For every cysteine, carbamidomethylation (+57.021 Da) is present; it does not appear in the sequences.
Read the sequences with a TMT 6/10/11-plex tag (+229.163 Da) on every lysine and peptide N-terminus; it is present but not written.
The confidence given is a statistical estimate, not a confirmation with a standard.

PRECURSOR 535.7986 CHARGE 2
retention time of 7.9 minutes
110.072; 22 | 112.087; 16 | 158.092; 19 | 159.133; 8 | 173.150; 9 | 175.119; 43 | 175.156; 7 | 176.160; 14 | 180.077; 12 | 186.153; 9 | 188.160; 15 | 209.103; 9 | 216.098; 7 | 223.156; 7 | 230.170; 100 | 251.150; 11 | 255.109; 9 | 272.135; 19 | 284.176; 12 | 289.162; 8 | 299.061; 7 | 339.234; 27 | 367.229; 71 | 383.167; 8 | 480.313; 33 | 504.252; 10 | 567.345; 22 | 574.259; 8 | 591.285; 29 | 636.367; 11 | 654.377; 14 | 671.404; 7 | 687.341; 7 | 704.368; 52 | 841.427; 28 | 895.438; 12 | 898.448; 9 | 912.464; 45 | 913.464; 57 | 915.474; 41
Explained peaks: 175.119 (y1) | 289.162 (y2) | 504.252 (y4) | 591.285 (y5) | 704.368 (y6) | 367.229 (b1) | 480.313 (b2) | 567.345 (b3) | 654.377 (b4) | 158.092 (y1-NH3) | 272.135 (y2-NH3) | 574.259 (y5-NH3) | 687.341 (y6-NH3) | 636.367 (b4-H2O) | 339.234 (a1) | 216.098 (internal SQ) | 110.072 (immonium H) | 112.087 (immonium R-NH3) | 230.170 (whole tag)
Possible peptides: {"HLSSQNR": "high"}
Modified residues: only the fixed ones
Chemical formula: C41[13C]4H76N15[15N]O14
Precursor error: -0.5 ppm
Explained intensity: 61%
Cleavages seen: 6 of 6
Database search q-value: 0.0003
Source protein: Inosine-5'-monophosphate dehydrogenase 2 (IMPDH2, P12268)
Protein's organism: Homo sapiens
Order taken from the database: none

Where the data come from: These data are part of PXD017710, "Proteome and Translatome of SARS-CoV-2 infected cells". Source species: Homo sapiens. Sample details: run type: fraction series; material: cells; fraction: 8. The digest was prepared with trypsin. Mass spectrometer Q Exactive HF, fragmentation HCD.